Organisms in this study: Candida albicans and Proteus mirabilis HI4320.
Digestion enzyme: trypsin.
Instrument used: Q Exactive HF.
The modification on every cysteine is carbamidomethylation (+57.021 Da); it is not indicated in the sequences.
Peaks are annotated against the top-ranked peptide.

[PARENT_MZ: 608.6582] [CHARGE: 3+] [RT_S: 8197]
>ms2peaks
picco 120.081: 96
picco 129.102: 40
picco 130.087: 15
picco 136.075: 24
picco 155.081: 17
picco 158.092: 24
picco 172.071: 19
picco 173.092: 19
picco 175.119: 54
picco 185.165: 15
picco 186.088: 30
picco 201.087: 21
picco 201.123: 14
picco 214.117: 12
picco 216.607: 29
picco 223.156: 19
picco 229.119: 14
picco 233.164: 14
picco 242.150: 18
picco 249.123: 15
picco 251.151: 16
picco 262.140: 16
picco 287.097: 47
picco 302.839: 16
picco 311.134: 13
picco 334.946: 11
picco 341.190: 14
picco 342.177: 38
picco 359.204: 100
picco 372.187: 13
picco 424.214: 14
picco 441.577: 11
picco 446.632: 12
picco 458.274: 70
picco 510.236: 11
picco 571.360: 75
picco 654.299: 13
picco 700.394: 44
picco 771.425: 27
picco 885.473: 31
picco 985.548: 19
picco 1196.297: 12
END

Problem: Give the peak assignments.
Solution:
158.092,y1-17
172.071,b2
173.092,internal AE-28
175.119,y1
186.088,internal NA
201.087,internal AE
201.123,internal DL-28
214.117,internal VN
229.119,internal DL
242.150,internal LQ
287.097,b3
341.190,y3-18
342.177,y3-17
359.204,y3
458.274,y4
510.236,b5-18
571.360,y5
700.394,y6
771.425,y7
885.473,y8

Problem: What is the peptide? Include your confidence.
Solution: GNDLQQALVNAELVPSR, 0.99

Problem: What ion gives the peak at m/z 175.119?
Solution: m/z 175.119 = y1; the last residue (R), charge 1+.

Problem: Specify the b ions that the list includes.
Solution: b2 and b3.